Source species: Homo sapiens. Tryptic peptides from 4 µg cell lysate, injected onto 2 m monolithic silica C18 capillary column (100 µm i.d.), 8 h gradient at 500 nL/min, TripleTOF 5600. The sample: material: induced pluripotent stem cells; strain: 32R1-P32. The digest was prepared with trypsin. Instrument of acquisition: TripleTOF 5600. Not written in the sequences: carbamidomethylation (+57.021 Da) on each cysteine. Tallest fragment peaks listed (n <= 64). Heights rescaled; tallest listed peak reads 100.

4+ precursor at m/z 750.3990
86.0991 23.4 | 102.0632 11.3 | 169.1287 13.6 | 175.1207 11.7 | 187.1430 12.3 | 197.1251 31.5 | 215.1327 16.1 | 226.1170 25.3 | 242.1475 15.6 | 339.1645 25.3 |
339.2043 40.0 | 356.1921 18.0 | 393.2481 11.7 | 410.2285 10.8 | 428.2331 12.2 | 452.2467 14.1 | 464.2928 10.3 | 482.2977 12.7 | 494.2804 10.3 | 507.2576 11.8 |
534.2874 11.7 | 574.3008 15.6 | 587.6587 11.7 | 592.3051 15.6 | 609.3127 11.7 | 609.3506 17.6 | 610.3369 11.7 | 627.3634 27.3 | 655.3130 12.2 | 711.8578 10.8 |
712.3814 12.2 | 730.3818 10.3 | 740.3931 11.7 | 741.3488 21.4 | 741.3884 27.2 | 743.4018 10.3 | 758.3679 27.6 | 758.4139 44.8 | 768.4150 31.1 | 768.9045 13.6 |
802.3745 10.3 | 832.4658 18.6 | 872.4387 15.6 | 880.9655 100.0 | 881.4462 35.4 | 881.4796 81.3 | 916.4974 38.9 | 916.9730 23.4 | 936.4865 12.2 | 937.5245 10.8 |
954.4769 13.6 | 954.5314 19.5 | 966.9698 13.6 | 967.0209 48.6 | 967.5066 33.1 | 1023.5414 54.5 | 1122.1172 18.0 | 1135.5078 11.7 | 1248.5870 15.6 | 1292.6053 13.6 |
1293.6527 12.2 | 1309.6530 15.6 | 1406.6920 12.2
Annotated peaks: 175.12 [y1], 574.30 [y4], 1309.65 [y10], 655.31 [y10²⁺], 711.86 [y11²⁺], 768.42 [y12²⁺], 880.97 [y14²⁺], 967.02 [y16²⁺], 1023.54 [y17²⁺], 339.16 [b3], 452.25 [b4], 428.23 [y3-NH3], 1292.61 [y10-NH3], 872.44 [y14-NH3²⁺], 592.31 [b6-H2O], 197.13 [a2], 339.20 [int. PQL], 482.30 [int. PVLTA], 86.10 [imm. L/I]
Likeliest peptide: (-17.03)-QLNLSAM(+15.99)PVLTAPQLIGLYICEENRR
Certainty: very likely
Mods: cyclisation to pyroglutamate on the N-terminus and oxidation on M7
Molecular formula: C131H216N36O40S2
Calculated mass: 2997.5416 Da
Intensity explained: 38%
Backbone bonds with an ion: 10 of 25
Species: Homo sapiens